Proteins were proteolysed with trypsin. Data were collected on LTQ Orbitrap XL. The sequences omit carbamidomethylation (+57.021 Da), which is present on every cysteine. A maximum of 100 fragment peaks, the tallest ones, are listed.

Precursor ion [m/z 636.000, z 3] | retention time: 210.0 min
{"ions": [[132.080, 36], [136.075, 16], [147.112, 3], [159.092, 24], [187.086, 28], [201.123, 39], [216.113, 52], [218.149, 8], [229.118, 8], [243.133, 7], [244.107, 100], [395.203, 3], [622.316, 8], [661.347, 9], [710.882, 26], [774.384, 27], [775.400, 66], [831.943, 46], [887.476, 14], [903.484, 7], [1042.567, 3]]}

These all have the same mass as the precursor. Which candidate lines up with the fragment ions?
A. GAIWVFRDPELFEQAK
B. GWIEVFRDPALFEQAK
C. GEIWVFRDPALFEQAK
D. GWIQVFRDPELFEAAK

GWIEVFRDPALFEQAK, choice B. Counting the matched b and y ions gives 4 for A, 9 for B, 6 for C and 6 for D.

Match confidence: confident
Identified fragments:
147.112 → y1
159.092 → imm(W)
201.123 → y2-17
216.113 → a2
218.149 → y2
229.118 → int(EV)
243.133 → int(IE)
244.107 → b2
622.316 → y5
661.347 → y11(2+)
710.882 → y12(2+)
775.400 → y13(2+)
831.943 → y14(2+)
903.484 → y8